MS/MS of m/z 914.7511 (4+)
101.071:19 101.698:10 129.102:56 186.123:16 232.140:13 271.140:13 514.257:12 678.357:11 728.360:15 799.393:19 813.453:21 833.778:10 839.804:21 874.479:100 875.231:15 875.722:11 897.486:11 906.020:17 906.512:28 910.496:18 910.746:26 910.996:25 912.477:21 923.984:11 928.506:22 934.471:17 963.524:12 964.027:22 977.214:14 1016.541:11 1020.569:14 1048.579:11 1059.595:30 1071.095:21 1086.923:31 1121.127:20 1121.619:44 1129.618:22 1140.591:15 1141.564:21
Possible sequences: {"AAQKDDVAIIDFKTTLDGKPVAEAVGKPVGFLEGR": 0.90}
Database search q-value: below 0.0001 | Species: Akkermansia muciniphila
Interpreted peaks:
874.479,y8
1121.619,y22(2+) isotope
1059.595,y10
910.746,precursor-NH3(4+) isotope
910.996,precursor-NH3(4+) 2nd isotope
964.027,y19(2+) isotope
813.453,y16(2+)
912.477,b9
1121.127,y22(2+)
799.393,b8
101.071,imm(Q)
910.496,precursor-NH3(4+)
906.020,y18(2+)
186.123,int(GK)
1140.591,b11
728.360,b7
232.140,y2
271.140,b3
963.524,y19(2+)
514.257,b5
678.357,y6

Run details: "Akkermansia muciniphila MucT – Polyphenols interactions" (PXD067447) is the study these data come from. Source species: Akkermansia muciniphila ATCC BAA-835. Experimental condition: strain: MucT (ATCC BAA-835); material: cells; medium: basal medium; treatment: vehicle control; time: 21 h. Digested with trypsin. Instrument: Orbitrap Exploris 480; fragmentation: HCD.